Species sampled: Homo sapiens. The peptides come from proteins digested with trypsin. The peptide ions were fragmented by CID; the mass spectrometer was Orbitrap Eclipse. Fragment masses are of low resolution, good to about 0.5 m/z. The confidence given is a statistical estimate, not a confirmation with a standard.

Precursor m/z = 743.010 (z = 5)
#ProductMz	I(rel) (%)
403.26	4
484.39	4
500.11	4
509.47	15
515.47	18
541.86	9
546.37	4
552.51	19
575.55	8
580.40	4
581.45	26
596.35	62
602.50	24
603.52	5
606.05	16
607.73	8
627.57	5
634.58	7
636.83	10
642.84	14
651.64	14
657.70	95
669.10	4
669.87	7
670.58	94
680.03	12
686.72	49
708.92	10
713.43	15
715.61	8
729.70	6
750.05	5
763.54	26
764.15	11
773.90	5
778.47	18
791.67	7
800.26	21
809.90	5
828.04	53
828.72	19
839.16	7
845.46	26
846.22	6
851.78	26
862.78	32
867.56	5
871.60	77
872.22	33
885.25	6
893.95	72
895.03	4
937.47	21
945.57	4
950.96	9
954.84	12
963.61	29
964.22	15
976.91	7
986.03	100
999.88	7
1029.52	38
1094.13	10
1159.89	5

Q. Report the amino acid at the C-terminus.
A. Arginine (R)

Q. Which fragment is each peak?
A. y5 515.47; y6 602.50; y7 715.61; y8 862.78; y11 1159.89; y14^2 893.95; y14^3 596.35; y15^2 937.47; y16^2 986.03; y16^3 657.70; y17^2 1029.52; y17^3 686.72; y18^2 1094.13; b3^2 484.39; b4^2 541.86; b5^2 606.05; b6^2 670.58; b7^2 763.54; b8^2 828.04; b9^2 871.60; b11^2 963.61; b14^3 851.78; b17^3 950.96; y13^2 or y8-17 845.46; y6 iso1 603.52

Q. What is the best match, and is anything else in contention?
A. [+304.2071]-DK[+304.2071]DDQEWESPSPPK[+304.2071]PTVFISGVIAR (very high)